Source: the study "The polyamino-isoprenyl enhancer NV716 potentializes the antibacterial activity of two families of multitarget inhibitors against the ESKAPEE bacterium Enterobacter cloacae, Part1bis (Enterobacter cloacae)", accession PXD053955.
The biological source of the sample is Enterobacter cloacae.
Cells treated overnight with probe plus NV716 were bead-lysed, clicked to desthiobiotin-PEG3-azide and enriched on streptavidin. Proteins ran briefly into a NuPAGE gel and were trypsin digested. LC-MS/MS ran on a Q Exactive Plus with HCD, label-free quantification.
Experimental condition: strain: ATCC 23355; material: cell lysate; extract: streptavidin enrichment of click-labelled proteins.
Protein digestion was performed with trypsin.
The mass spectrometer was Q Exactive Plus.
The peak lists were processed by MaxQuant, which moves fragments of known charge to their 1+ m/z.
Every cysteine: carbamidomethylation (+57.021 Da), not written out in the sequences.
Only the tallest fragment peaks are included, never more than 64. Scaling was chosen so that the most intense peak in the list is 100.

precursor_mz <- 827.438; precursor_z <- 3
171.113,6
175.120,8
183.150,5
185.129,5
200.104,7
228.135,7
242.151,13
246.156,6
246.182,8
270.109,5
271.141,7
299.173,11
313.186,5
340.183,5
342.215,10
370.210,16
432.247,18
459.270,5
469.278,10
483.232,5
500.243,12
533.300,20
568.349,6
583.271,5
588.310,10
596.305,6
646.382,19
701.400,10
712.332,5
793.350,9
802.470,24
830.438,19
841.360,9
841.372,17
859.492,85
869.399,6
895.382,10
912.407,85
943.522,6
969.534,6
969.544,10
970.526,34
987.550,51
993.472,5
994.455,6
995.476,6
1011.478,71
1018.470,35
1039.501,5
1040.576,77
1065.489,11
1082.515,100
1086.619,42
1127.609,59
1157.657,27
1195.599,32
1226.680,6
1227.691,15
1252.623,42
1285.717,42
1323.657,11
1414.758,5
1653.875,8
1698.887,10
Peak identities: y2 (246.182) | y4 (432.247) | y5 (533.300) | y6 (646.382) | y8 (802.470) | y9 (859.492) | y10 (987.550) | y11 (1086.619) | y12 (1157.657) | y14 (1285.717) | b4 (500.243) | b6 (712.332) | b7 (841.372) | b8 (912.407) | b9 (1011.478) | b10 (1082.515) | b11 (1195.599) | b12 (1252.623) | b13 (1323.657) | y10-H2O (969.534) | y10-NH3 (970.526) | b2-NH3 (270.109) | b8-NH3 (895.382) | b9-H2O (993.472) | b9-NH3 (994.455) | b10-NH3 (1065.489) | internal-AV (171.113) | internal-AI (185.129) | internal-GAA (200.104) | internal-VQ (228.135) | internal-AVA (242.151) | internal-AVQ (299.173) | internal-AIGA (313.186) | internal-AAVQ (370.210) | internal-PDEAVA (583.271)
Candidates, best first: {"[+43.0058]-KDVNPDEAVAIGAAVQGGVLTGEVK": "70%", "K[+43.0058]DVNPDEAVAIGAAVQGGVLTGEVK": "10%"}